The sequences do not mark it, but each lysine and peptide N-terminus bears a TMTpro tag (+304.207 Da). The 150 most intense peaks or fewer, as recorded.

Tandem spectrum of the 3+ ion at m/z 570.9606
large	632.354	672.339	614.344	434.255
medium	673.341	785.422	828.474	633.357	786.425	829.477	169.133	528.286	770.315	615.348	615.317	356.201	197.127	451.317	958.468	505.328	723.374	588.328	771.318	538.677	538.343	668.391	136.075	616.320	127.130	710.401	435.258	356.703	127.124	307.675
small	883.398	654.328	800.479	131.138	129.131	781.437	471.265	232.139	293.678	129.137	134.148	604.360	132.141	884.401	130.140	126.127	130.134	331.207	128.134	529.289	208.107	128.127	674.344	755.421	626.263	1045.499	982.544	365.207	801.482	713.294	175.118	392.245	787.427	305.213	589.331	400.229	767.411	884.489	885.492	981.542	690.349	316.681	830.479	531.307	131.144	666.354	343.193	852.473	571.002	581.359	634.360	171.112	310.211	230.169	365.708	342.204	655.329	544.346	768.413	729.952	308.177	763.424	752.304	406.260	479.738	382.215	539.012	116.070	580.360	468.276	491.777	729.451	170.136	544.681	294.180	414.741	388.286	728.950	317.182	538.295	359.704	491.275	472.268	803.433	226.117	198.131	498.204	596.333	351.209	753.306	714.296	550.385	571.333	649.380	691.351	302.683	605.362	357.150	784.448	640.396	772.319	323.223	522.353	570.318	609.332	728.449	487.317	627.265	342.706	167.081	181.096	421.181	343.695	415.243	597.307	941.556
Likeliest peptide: EPTPVLGSGAS[Phospho]VGR
Reliability: 99%
Mods: phosphorylation on S11; Molecular formula: C64[13C]7H121N18[15N]2O26P; Monoisotopic mass: 1709.8674 Da; Precursor error: -4.3 ppm; Explained intensity: 71%; Bonds covered: 11 of 13; Neutral mass: 1709.860 Da
Fragment matches: 126.127 = reporter ion | 127.124 = reporter ion | 127.130 = reporter ion | 128.127 = reporter ion | 128.134 = reporter ion | 129.131 = reporter ion | 129.137 = reporter ion | 130.134 = reporter ion | 130.140 = reporter ion | 131.138 = reporter ion | 131.144 = reporter ion | 132.141 = reporter ion | 134.148 = reporter ion | 169.133 = internal-PV-CO | 170.136 = internal-PV-CO 13C | 171.112 = internal-LG | 175.118 = y1 | 197.127 = internal-PV | 198.131 = internal-PV 13C | 232.139 = y2 | 305.213 = cleaved tag | 310.211 = internal-PVL | 331.207 = y3 | 357.150 = y7++ | 400.229 = y4-H3PO4 | 406.260 = a1 | 434.255 = b1 | 435.258 = b1 13C | 471.265 = y5-H3PO4 | 472.268 = y5-H3PO4 13C | 491.275 = y11-H3PO4++ | 491.777 = y11-H3PO4++ 13C | 498.204 = y4 | 528.286 = y6-H3PO4 | 529.289 = y6-H3PO4 13C | 531.307 = b2 | 538.295 = parent-H3PO4+++ | 604.360 = a3 | 605.362 = a3 13C | 614.344 = b3-H2O | 615.317 = y7-H3PO4 | 615.348 = b3-H2O 13C | 616.320 = y7-H3PO4 13C | 626.263 = y6 | 627.265 = y6 13C | 632.354 = b3 | 633.357 = b3 13C | 634.360 = b3 13C2 | 672.339 = y8-H3PO4 | 673.341 = y8-H3PO4 13C | 674.344 = y8-H3PO4 13C2 | 713.294 = y7 | 714.296 = y7 13C | 752.304 = y8-H2O | 753.306 = y8-H2O 13C | 770.315 = y8 | 771.318 = y8 13C | 772.319 = y8 13C2 | 785.422 = y9-H3PO4 | 786.425 = y9-H3PO4 13C | 787.427 = y9-H3PO4 13C2 | 800.479 = a5 | 801.482 = a5 13C | 828.474 = b5 | 829.477 = b5 13C | 830.479 = b5 13C2 | 883.398 = y9 | 884.401 = y9 13C | 884.489 = y10-H3PO4 | 885.492 = y10-H3PO4 13C | 941.556 = b6 | 981.542 = y11-H3PO4 | 982.544 = y11-H3PO4 13C

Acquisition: Sample details: fraction: 5. Protease used: trypsin. Tandem mass spectra were obtained by HCD.